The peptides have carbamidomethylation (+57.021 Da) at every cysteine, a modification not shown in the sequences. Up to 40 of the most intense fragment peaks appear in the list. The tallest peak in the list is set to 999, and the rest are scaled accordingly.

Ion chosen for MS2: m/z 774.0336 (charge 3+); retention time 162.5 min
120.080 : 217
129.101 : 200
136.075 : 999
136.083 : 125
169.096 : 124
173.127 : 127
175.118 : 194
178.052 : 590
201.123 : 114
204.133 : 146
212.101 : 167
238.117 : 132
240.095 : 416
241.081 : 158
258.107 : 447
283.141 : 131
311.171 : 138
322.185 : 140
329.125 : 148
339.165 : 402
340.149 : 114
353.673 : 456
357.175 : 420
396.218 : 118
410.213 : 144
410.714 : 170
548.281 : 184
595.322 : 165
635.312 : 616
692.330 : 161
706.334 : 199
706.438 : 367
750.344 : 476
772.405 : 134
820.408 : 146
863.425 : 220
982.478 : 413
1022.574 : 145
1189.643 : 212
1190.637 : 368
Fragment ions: 175.12 [y1 +R] | 322.19 [y2 +F] | 548.28 [y4 +PE] | 635.31 [y5 +S] | 750.34 [y6 +D] | 863.43 [y7 +I] | 706.33 [b6] | 353.67 [b6^2] | 410.21 [b7^2 +I] | 982.48 [b8 +Y] | 329.13 [PCA internal] | 120.08 [Imm-F] | 136.08 [Imm-Y]
Potential peptides: {"GHFLHNIYPCAFIDSPEFR": "very strong"}
Modifications: only the fixed ones; Elemental formula: C108H150N28O28S; Monoisotopic mass: 2319.0895 Da; Precursor error: -4.5 ppm; Matched intensity: 43%; Bonds covered: 9 of 18; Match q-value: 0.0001; Precursor neutral mass: 2319.079 Da; Order not fixed by the main ion series: G1-N6, P9-F12, P16-E17

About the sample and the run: Species listed for the study: Homo sapiens and Mus musculus. Recorded for this sample: material: iPSC-derived cardiomyocytes; time: day 115 of differentiation; extract: mitochondria-enriched protein extract. The digesting enzyme was trypsin. MS/MS acquired on Q Exactive.